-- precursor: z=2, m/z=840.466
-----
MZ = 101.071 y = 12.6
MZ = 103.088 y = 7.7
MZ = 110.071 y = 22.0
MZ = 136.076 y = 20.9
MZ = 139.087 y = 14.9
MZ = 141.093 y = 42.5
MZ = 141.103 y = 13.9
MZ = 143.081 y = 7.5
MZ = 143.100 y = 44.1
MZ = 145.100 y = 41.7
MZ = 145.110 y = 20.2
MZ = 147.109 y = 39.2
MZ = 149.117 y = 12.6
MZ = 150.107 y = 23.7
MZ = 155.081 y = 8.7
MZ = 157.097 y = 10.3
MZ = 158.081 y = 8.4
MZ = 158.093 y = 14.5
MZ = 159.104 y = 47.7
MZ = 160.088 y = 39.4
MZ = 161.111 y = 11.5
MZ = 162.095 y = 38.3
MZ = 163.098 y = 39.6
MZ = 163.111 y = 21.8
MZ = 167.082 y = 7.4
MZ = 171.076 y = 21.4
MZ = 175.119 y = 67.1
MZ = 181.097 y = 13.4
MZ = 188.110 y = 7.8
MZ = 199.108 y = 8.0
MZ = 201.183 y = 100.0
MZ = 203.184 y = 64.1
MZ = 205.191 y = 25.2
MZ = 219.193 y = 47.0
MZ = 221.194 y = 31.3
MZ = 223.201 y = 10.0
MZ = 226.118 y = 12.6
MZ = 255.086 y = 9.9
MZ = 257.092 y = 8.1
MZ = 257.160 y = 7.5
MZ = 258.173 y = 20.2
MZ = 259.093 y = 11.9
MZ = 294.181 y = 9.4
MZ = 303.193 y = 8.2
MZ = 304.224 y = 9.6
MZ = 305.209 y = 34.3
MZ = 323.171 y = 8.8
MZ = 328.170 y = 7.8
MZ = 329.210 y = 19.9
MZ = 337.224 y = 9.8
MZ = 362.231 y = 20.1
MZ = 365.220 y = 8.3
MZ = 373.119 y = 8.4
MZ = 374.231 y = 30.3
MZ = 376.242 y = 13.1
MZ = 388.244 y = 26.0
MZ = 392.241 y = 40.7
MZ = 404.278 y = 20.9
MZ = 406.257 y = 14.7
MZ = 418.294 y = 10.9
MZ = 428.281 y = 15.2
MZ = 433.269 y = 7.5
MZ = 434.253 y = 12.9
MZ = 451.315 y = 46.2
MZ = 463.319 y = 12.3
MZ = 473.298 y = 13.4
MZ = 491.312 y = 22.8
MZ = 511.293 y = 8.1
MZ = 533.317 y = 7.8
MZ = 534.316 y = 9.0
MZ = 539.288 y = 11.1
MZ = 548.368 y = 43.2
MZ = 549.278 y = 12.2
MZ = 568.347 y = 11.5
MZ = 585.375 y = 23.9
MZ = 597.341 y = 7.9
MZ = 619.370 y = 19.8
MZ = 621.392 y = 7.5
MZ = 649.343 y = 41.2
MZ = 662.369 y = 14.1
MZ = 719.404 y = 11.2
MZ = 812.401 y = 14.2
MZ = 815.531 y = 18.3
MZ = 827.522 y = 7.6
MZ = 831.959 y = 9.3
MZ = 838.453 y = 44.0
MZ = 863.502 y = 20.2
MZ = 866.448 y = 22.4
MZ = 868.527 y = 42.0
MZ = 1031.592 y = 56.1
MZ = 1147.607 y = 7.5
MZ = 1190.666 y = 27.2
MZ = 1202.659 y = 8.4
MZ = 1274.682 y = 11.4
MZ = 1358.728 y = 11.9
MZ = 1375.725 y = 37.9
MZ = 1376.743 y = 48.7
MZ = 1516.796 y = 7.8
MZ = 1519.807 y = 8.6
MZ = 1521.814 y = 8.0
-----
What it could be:
* (+304.21)-TQDYPSVPTLVR - confident, 99%
Modifications: an iTRAQ 8-plex tag on the N-terminus
Molecular formula: C68[13C]7H122N19[15N]O23
Theoretical neutral mass: 1678.9197 Da
Share of listed intensity explained: 17%
Bonds covered: 6 of 11
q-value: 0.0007
Protein: Integrin beta-4 (ITGB4, P16144)
Protein positions: 301-312
Neutral mass: 1678.917 Da
Stretches of unproven order: P5-V7, P8-V11
What each peak is:
imm(Q)	101.071
imm(Y)	136.076
y1-NH3	158.093
y1	175.119
y2-NH3	257.160
b1	406.257
b2	534.316
y5-NH3	568.347
y5	585.375
b3	649.343
b4	812.401
precursor-NH3++	831.959
y8	868.527
y9	1031.592
y11	1274.682

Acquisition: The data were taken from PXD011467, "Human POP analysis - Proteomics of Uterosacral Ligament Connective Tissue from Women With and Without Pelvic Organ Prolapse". Derived from Homo sapiens. Conditions of this sample: material: uterosacral ligament connective tissue. Protein digestion was performed with trypsin. Recorded on Q Exactive.